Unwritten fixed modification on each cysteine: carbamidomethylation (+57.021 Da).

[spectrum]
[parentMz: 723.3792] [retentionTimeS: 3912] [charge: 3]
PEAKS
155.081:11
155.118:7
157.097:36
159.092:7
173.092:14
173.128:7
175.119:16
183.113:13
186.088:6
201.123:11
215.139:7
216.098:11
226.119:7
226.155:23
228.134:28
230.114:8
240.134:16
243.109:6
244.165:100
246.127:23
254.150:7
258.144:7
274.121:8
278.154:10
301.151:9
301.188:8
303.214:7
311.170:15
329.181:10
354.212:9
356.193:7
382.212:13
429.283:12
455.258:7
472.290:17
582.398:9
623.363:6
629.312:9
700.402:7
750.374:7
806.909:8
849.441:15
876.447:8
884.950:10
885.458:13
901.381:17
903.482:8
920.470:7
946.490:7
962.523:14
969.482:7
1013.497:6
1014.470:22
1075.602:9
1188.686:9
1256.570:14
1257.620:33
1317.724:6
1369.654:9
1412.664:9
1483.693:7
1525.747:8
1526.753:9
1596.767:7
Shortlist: {"GVATAGVINQPFHNFEEIPK": "very high, 99%"}
Mods: none | Monoisotopic mass: 2167.1062 Da | Matched intensity: 46% | Source protein: 3'(2'),5'-bisphosphate nucleotidase 1 (DPMN_095402, A0A9D4L9D6) | Protein positions: 146-165 | Taxon: Dreissena polymorpha | Neutral mass: 2167.116 Da | Stretches of unproven order: G1-V2, G6-V7, N9-Q10, P11-F12, N14-I18, P19-K20
Annotated peaks:
  157.097 b2
  226.155 y2-H2O
  228.134 b3
  230.114 TAG internal
  244.165 y2
  301.151 ATAG internal
  301.188 a4
  311.170 b4-H2O
  329.181 b4
  356.193 INQ internal
  382.212 b5-H2O
  455.258 VINQ internal
  629.312 y10^2+
  750.374 y12^2+
  806.909 y13^2+
  876.447 y7
  884.950 y15^2+
  885.458 y15^2+ isotope
  920.470 y16^2+
  1013.497 y8
  1257.620 y10
Probably mixed in: KELLITEIEVMK (2+), giving b2 258.144, y2 278.154, y7 849.441, y8 962.523, y9 1075.602, y10 1188.686, y11 1317.724

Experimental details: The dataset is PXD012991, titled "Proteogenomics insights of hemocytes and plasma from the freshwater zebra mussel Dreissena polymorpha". The sample material stems from Dreissena polymorpha. Proteins run briefly into SDS-PAGE, excised as a single band, trypsin digested; peptides analysed by LC-MS/MS on a Q Exactive HF. The protease used was trypsin.